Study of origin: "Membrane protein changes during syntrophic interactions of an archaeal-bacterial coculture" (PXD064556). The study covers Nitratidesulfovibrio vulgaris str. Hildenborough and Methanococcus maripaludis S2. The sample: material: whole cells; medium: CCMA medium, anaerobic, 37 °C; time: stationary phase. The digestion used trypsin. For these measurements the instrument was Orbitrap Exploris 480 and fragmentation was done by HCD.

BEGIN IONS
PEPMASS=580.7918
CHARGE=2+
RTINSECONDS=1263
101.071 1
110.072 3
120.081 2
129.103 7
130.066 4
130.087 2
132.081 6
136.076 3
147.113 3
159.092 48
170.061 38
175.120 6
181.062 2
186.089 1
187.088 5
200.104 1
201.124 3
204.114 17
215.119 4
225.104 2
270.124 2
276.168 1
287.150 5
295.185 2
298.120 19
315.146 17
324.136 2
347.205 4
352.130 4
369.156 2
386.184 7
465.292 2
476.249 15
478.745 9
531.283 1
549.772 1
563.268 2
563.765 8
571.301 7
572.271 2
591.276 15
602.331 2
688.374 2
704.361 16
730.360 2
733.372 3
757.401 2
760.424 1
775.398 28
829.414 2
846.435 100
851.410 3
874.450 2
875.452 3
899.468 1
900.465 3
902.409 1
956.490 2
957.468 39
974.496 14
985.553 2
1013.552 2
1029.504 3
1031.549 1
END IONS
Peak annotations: y1 at 175.120 | y2 at 276.168 | y3 at 347.205 | y4 at 476.249 | y5 at 591.276 | y6 at 704.361 | y7 at 775.398 | y8 at 846.435 | y9 at 974.496 | b2 at 315.146 | b3 at 386.184 | y8-NH3 at 829.414 | y9-H2O at 956.490 | y9-NH3 at 957.468 | y9-H2O 2+ at 478.745 | b2-NH3 at 298.120 | b3-NH3 at 369.156 | a2 at 287.150 | int(QA) at 200.104 | Imm-Q at 101.071 | Imm-W at 159.092
Matches:
- WQAALDEATR 0.99
Precursor error: +5.9 ppm
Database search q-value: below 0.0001
Precursor neutral mass: 1159.569 Da
Order not shown by the fragments: none